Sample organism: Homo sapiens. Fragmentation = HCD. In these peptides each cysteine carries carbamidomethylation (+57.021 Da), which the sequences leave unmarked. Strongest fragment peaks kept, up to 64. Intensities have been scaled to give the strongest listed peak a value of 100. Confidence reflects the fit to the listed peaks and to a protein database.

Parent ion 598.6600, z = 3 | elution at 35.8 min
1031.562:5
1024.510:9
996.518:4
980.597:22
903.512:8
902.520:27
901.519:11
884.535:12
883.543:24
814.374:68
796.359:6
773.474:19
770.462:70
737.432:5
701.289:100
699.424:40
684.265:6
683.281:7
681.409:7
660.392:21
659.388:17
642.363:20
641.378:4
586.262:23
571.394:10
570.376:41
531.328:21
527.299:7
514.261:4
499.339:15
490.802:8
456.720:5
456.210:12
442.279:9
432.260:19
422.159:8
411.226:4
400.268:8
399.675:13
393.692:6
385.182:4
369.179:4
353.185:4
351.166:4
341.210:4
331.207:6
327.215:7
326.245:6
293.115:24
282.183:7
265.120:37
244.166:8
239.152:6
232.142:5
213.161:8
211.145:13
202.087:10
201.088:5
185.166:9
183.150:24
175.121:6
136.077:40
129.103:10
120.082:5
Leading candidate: N[+0.9840]GREQDLPLAEAVRPK
Estimated probability: 0.90
Lower-ranked matches: NGREQ[+0.9840]DLPLAEAVRPK (0.10)
Modifications: deamidation on N1
Formula: C76H128N24O26
From protein: Synapse-associated protein 1 (SYAP1, Q96A49)
Protein positions: 232-247
Organism: Homo sapiens
Peak assignments under the best match:
m/z 701.289: b6
m/z 770.462: y7
m/z 814.374: b7
m/z 570.376: y5
m/z 699.424: y6
m/z 883.543: y8
m/z 183.150: internal LP-28
m/z 586.262: b5
m/z 980.597: y9
m/z 499.339: y4
m/z 211.145: internal LP
m/z 129.103: y1-18
m/z 1024.510: b9
m/z 442.279: y8^2
m/z 244.166: y2
m/z 400.268: y3
m/z 490.802: y9^2
m/z 327.215: internal AVR
m/z 681.409: y6-18
m/z 683.281: b6-18
m/z 282.183: internal PLA
m/z 796.359: b7-18
m/z 684.265: b6-17
m/z 201.088: internal AE
m/z 411.226: internal PLAE
m/z 341.210: y6-18^2
m/z 996.518: a9